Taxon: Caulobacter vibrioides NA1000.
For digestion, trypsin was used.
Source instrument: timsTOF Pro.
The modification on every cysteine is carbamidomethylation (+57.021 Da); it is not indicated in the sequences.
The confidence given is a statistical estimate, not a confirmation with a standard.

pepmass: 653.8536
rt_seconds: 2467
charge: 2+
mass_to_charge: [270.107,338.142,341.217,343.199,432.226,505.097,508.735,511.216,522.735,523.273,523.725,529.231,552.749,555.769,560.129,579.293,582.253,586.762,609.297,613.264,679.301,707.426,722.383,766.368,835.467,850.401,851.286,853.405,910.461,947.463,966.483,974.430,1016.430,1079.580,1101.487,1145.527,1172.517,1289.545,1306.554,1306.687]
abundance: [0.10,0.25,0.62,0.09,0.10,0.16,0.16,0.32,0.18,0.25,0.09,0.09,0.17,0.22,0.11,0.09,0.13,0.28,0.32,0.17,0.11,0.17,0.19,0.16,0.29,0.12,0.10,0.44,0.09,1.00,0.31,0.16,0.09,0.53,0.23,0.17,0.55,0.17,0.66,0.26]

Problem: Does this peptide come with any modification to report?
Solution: No modification to report.

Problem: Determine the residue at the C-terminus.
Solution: Glutamate, symbol E.

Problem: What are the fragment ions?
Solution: b(3)+ (341.217); y(10)+ (1079.580); y(8)+ (853.405); y(4)+ (511.216); y(9)+ (966.483); y(7)+ (766.368); y(5)+ (582.253); internal-SALA (343.199)

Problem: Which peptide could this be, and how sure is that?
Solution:
1) VQLLSALAHEPE - 0.99

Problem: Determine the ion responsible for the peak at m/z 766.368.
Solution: m/z 766.368 is assigned as y(7)+, that is, the last 7 residues (ALAHEPE), charge 1+.

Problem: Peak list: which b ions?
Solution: b3.